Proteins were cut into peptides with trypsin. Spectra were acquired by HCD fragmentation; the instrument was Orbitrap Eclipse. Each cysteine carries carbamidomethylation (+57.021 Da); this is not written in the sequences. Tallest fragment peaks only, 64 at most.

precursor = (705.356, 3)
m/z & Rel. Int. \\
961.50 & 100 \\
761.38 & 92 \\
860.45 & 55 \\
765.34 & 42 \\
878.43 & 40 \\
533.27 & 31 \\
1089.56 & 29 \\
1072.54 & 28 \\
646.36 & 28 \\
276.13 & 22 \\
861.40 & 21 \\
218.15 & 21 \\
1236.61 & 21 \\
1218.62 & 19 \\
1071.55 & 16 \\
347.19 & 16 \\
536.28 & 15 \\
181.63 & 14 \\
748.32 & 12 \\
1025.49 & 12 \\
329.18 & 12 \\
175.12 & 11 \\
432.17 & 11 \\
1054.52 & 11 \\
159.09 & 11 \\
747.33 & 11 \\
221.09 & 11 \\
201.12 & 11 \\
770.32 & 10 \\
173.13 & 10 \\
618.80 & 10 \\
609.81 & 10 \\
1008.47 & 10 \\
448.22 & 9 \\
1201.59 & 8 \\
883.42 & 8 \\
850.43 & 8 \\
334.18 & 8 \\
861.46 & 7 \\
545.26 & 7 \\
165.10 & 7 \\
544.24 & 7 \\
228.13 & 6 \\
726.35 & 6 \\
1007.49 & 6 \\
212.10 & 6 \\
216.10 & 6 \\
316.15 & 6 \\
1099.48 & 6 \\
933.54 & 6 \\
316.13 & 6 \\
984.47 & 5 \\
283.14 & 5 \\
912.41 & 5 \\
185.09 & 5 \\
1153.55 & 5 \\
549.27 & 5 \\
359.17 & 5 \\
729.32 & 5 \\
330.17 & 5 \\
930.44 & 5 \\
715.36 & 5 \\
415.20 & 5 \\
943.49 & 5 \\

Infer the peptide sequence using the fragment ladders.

Charge 3+ and m/z 705.356 put the neutral mass of the precursor at 2113.046 Da.

Beginning at water plus a proton (19.018), read the y ions from the C-terminus:
y2 218.15: +199.13 = a gap, perhaps A + K
y3 347.19: +129.04 = E
y4 533.27: +186.08 = W
y5 646.36: +113.09 = L/I
y6 761.38: +115.02 = D
y7 860.45: +99.07 = V
y8 961.50: +101.05 = T
y9 1089.56: +128.06 = Q
The whole peptide (MH+) lies 1024.49 above the last y ion, matching a gap, not read here

Stepping through the b ions from the N-terminus, beginning from a proton (1.007):
b2 221.09: +220.08 = a gap, perhaps G + Y
b3 334.18: +113.09 = L/I
b4 448.22: +114.04 = N
b5 549.27: +101.05 = T
b7 765.34: +216.07 = a gap, perhaps D + T, or E + S
b8 878.43: +113.09 = L/I
b9 1025.49: +147.06 = F
b10 1153.55: +128.06 = Q

Partial sequence: (220.08 Da)LNT(216.07 Da)LFQTVDLWE(199.13 Da). Each L may be isoleucine.

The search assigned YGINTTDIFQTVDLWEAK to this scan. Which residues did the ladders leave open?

220.08 = YG (calculated 220.085)
216.07 = TD (calculated 216.075)
199.13 = AK (calculated 199.132)
The whole peptide comes to 2113.037 Da, against 2113.046 measured.

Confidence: very high
Peaks accounted for: y8 at 961.50 | y6 at 761.38 | y7 at 860.45 | b7 at 765.34 | b8 at 878.43 | y4 at 533.27 | y9 at 1089.56 | y9-NH3 at 1072.54 | y5 at 646.36 | internal FQ at 276.13 | b8-NH3 at 861.40 | y2 at 218.15 | y10-H2O at 1218.62 | y9-H2O at 1071.55 | y3 at 347.19 | y9-H2O++ at 536.28 | b7-NH3 at 748.32 | b9 at 1025.49 | y3-H2O at 329.18 | internal NTTD at 432.17 | imm(W) at 159.09 | b7-H2O at 747.33 | b2 at 221.09 | y2-NH3 at 201.12 | y10-H2O++ at 609.81 | b9-NH3 at 1008.47 | b4 at 448.22 | a8 at 850.43 | b3 at 334.18 | internal DLWE at 544.24 | internal IN at 228.13 | b9-H2O at 1007.49 | internal NT at 216.10 | internal TVD at 316.15 | internal WE at 316.13 | b10 at 1153.55 | b5 at 549.27 | y3-NH3 at 330.17 | internal DLW at 415.20 | y8-H2O at 943.49